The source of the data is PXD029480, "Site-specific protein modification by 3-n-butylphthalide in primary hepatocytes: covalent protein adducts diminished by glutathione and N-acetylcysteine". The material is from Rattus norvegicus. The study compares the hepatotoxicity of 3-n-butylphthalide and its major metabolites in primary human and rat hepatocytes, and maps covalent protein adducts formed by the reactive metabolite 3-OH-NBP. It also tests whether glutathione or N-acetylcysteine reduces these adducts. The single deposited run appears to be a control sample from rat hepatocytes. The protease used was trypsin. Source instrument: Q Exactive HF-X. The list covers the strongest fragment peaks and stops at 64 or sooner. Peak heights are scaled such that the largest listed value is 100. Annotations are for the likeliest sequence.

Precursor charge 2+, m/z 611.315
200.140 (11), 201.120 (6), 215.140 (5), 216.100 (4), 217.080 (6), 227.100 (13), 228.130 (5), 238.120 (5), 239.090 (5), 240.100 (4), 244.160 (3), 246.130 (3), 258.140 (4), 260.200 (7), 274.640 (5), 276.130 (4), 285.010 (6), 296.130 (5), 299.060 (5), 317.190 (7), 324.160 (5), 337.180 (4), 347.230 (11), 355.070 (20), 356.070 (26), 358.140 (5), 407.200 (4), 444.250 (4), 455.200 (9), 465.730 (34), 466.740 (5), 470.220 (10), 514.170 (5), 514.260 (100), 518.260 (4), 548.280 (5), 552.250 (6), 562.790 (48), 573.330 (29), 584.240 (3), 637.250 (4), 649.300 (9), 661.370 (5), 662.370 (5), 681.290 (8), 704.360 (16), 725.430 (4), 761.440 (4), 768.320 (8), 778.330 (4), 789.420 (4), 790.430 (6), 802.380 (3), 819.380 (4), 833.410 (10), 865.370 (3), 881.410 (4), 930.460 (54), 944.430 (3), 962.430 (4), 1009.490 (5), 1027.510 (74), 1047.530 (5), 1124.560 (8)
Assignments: 217.08 [int ES] | 260.20 [y2] | 347.23 [y3] | 358.14 [int PEM] | 465.73 [y8++] | 514.26 [y9++] | 518.26 [b5] | 552.25 [int PPPEM] | 562.79 [y10++] | 573.33 [y5] | 584.24 [int PEMPE] | 649.30 [b6] | 681.29 [int PPEMPE] | 704.36 [y6] | 833.41 [y7] | 930.46 [y8] | 944.43 [b9-H2O] | 962.43 [b9] | 1009.49 [y9-H2O] | 1027.51 [y9] | 1124.56 [y10]
Assignment: PPPPEMPESLK
Reliability: confident
PTMs: none
Molecular formula: C55H88N12O17S
Calculated monoisotopic mass: 1220.6111 Da
Matched intensity: 63%
Protein: Solute carrier family 25 member 3 (Slc25a3, P16036)
Protein positions: 339-349
Precursor neutral mass: 1220.615 Da
Residues the ladder does not order: P7-E8, L10-K11